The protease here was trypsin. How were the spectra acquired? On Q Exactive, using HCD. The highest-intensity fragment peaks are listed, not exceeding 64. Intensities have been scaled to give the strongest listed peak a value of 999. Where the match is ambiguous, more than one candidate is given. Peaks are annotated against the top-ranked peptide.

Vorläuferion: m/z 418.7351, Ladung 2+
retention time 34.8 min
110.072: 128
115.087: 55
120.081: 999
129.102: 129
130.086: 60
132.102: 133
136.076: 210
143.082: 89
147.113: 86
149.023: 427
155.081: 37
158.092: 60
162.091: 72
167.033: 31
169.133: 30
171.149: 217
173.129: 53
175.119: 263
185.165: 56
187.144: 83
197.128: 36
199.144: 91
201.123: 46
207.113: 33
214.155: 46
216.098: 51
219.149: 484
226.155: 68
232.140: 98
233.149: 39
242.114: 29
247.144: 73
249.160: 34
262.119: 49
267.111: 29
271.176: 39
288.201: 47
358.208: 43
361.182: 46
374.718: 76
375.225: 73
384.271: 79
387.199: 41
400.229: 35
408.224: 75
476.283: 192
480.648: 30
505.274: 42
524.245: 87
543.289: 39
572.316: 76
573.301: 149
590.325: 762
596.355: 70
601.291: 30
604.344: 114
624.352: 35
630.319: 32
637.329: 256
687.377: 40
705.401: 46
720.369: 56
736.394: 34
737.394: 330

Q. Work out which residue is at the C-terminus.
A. Arginine, i.e. R.

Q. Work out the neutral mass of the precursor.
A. In daltons, 835.456, from (m/z − 1.00728) × 2.

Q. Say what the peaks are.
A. {"175.12": "y1 +R", "288.20": "y2 +I", "476.28": "y4 +TS", "590.33": "y5 +N", "737.39": "y6 +F", "247.14": "b2 +VF", "158.09": "y1-NH3", "271.18": "y2-NH3", "358.21": "y3-NH3", "572.32": "y5-H2O", "573.30": "y5-NH3", "720.37": "y6-NH3", "219.15": "a2", "173.13": "internal SI-CO", "201.12": "internal SI", "216.10": "internal NT", "262.12": "internal FN", "120.08": "imm. F"}

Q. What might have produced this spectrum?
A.
#1 VFNTSIR	near certain